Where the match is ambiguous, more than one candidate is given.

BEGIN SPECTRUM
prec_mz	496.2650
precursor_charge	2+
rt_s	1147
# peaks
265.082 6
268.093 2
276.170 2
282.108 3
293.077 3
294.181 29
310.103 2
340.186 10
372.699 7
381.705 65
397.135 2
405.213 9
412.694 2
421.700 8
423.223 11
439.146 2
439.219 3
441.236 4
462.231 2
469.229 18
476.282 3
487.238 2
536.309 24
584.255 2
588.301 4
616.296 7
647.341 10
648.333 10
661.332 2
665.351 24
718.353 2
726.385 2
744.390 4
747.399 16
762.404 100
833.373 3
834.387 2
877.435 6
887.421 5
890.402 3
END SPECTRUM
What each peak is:
- y4, 476.282
- y6, 648.333
- y7, 747.399
Top candidate: MIVGDTLSR
Confidence: good, 90%
Mods: none | Elemental formula: C41H74N12O14S | Precursor mass error: -1.4 ppm | Bond coverage: 3 of 8 | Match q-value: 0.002 | Source protein: Zinc-finger domain-containing protein (MXAN_1511, Q1DC60) | Protein positions: 1-9 | Organism: Myxococcus xanthus | Stretches of unproven order: M1-I2, G4-D5, T6-R9
Likely also present: NDPELEFK/2 at m/z 496.24, with y2 294.181, y3 423.223, y4 536.309, y5 665.351, y6 762.404, y7 877.435

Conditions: Origin (species): Myxococcus xanthus DK 1622. Experimental condition: strain: DK1622 background; material: cells. Proteins were proteolysed with trypsin. Setup: Orbitrap Exploris 480, HCD.